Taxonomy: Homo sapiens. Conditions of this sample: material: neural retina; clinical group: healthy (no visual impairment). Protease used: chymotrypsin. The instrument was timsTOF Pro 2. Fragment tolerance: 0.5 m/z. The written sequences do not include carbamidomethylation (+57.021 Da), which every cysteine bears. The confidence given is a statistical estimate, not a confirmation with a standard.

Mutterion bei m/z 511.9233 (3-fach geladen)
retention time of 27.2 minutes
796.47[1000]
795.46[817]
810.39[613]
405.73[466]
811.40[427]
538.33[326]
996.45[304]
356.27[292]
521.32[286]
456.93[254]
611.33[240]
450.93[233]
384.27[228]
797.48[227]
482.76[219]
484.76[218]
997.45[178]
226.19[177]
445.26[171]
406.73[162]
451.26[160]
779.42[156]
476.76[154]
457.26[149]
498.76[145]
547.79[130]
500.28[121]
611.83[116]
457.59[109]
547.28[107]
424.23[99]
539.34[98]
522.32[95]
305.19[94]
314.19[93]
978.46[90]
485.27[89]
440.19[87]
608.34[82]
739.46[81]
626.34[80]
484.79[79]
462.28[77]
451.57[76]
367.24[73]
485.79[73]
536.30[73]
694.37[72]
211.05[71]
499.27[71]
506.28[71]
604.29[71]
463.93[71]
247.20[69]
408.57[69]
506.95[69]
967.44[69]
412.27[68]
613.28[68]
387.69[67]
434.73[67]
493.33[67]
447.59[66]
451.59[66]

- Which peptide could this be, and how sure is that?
  1. RNIHSSDWPKFF: 99%

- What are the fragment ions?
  {"b7": 810.39, "b7++": 405.73, "y4": 538.33, "b8": 996.45, "a3": 356.27, "b4": 521.32, "b10++": 611.33, "b3": 384.27, "b8 13C": 997.45, "b11+++": 457.26, "b9++": 547.28, "y3-NH3": 424.23, "y4 13C": 539.34, "b4 13C": 522.32, "b8-H2O": 978.46, "b5": 608.34, "b3-NH3": 367.24, "y7++": 463.93, "a4": 493.33}